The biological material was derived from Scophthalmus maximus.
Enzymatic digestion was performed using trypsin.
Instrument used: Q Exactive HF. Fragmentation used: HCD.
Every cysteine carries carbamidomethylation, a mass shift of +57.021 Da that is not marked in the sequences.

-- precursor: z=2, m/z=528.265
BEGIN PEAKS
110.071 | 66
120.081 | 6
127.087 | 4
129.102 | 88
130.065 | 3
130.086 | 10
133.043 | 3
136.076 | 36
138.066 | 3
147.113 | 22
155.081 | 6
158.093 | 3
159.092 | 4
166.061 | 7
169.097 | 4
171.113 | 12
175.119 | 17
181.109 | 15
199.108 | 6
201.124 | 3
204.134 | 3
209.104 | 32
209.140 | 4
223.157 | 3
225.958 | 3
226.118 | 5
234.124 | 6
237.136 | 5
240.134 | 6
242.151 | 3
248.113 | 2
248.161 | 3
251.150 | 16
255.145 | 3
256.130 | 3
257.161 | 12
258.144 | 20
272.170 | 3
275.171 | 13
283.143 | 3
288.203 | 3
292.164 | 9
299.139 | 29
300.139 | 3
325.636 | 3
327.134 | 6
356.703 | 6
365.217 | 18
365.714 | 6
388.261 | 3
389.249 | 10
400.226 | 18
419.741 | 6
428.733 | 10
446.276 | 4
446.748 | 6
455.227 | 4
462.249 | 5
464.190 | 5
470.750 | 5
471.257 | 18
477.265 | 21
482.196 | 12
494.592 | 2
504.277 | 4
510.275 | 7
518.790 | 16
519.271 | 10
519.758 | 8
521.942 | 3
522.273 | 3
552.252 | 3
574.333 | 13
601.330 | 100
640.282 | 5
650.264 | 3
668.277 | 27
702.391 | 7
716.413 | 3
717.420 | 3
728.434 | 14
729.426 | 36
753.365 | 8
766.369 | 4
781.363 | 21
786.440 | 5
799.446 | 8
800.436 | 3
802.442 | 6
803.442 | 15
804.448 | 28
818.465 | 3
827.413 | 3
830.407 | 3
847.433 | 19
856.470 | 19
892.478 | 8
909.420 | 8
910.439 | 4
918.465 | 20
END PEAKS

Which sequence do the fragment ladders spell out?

The precursor's neutral mass is 1054.515 Da, given m/z 528.265 and charge 2+.

y series, read from the C-terminus, starting from water plus a proton (19.018):
y1 147.113: +128.095 = K
y2 275.171: +128.058 = Q
y3 388.261: +113.090 = L/I
y4 574.333: +186.072 = W
y? 847.433: +273.100 = possibly C(+57.02) + L/I, or S + W (order not shown)
y? 918.465: +71.032 = A
From the end of the y ladder to the whole peptide (MH+): 137.06 = H

b ladder from the N-terminus, baseline proton = 1.007:
b2 209.104: +208.097 = possibly A + H (order not shown)
b? 482.196: +273.092 = possibly S + W (order not shown)
b? 668.277: +186.081 = W
b? 781.363: +113.086 = L/I
b? 909.420: +128.057 = Q
From the last b ion to the whole peptide (MH+ - H2O): 128.09 = K

From these steps alone: HA{273.092}WLQK. Each L may be isoleucine.

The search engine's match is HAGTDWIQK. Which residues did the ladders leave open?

The gap of 273.092 is GTD, calculated 273.096.
The peptide's calculated mass is 1054.520 Da.

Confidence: 0.99
Fragment ions: 110.071: immonium H; 129.102: y1-H2O; 130.086: y1-NH3; 147.113: y1; 159.092: immonium W; 181.109: a2; 209.104: b2; 248.113: b3-H2O; 257.161: y2-H2O; 258.144: y2-NH3; 275.171: y2; 325.636: b6-H2O++; 388.261: y3; 464.190: b5-H2O; 482.196: b5; 519.758: p-NH3++; 574.333: y4; 640.282: a6; 650.264: b6-H2O; 668.277: b6; 753.365: a7; 781.363: b7; 830.407: y7-NH3; 847.433: y7; 909.420: b8; 918.465: y8